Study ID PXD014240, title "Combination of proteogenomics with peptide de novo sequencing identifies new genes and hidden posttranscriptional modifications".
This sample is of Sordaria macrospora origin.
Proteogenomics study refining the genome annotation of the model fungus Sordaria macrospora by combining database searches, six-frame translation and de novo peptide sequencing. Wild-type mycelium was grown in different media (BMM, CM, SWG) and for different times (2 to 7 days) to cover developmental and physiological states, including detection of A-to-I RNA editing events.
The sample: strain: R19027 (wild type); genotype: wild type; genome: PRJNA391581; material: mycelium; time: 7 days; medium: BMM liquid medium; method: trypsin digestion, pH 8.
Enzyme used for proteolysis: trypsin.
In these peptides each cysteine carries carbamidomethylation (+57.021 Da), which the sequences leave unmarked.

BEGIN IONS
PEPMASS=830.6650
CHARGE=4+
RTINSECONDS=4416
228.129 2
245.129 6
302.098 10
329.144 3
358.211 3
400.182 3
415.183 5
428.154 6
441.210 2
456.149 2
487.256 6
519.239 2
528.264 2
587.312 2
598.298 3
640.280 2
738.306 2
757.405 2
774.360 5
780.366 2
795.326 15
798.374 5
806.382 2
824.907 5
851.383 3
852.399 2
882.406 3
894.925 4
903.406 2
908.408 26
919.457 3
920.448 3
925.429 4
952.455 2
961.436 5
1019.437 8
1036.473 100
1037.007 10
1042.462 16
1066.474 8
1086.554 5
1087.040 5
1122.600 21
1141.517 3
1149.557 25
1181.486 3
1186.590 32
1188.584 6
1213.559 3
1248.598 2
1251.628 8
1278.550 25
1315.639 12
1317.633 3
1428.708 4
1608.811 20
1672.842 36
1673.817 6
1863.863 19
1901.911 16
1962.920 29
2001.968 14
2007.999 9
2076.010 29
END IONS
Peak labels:
- PF internal, 245.129
- VND internal, 329.144
- PFI internal, 358.211
- AVND internal, 400.182
- PFIE internal, 487.256
- y4, 598.298
- y6-H2O, 780.366
- b7, 795.326
- y6, 798.374
- b8, 908.408
- y7, 961.436
- b9-NH3, 1019.437
- b9, 1036.473
- y9-CH4SO, 1122.600
- b10, 1149.557
- y9, 1186.590
- b11, 1248.598
- y10-CH4SO, 1251.628
- y10, 1315.639
- y11, 1428.708
- y13, 1672.842
- y15, 1901.911
Best hit: NAIEHDDIQIVAVNDPFIEPKYAEYM[Oxidation]LR 90%
Modifications: oxidation on M26 | Precursor mass error: +2.4 ppm | Share of listed intensity explained: 54% | Order taken from the database: N1-D7, A12-V13, N14-D15, P16-F17, P20-K21, A23-E24, Y25-R28